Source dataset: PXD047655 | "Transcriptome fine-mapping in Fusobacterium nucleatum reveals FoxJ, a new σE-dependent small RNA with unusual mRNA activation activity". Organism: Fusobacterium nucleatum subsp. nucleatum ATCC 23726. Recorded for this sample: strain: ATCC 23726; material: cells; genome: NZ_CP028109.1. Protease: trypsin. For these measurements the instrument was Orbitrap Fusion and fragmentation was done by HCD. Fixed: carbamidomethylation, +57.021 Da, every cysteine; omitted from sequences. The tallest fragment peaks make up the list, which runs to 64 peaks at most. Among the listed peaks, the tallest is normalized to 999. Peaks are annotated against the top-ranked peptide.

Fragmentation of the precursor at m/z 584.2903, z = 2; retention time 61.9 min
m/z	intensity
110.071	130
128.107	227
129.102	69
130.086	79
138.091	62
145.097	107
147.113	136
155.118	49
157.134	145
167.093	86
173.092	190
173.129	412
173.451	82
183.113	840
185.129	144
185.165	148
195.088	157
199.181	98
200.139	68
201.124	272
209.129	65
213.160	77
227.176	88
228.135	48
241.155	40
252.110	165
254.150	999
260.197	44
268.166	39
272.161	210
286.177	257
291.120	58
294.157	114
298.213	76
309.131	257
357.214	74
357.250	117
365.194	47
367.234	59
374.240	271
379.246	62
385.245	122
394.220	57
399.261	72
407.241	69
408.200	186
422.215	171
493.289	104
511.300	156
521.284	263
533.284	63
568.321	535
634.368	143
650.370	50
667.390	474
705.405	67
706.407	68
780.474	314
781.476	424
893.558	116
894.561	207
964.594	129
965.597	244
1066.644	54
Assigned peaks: 147.113 [y1 +K], 213.160 [b2 +IV], 129.102 [y1-H2O], 130.086 [y1-NH3], 291.120 [y4-NH3++], 185.165 [a2]
Hits:
- IVELDYCQK - high, 90%
Molecular formula: C51H82N12O17S | Monoisotopic mass: 1166.5642 Da | Explained intensity: 5% | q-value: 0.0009 | Protein: Transcriptional regulator, GntR family (HMPREF0397_0649, D5RBR4) | Protein positions: 31-39 | Protein's organism: Fusobacterium nucleatum
Probable co-eluting peptide: VTALLVGHNIK, charge 2, m/z 582.86; its peaks: 201.124 [b2], 260.197 [y2], 272.161 [b3], 374.240 [y3], 385.245 [b4], 511.300 [y4], 568.321 [y5], 667.390 [y6], 780.474 [y7], 893.558 [y8], 964.594 [y9]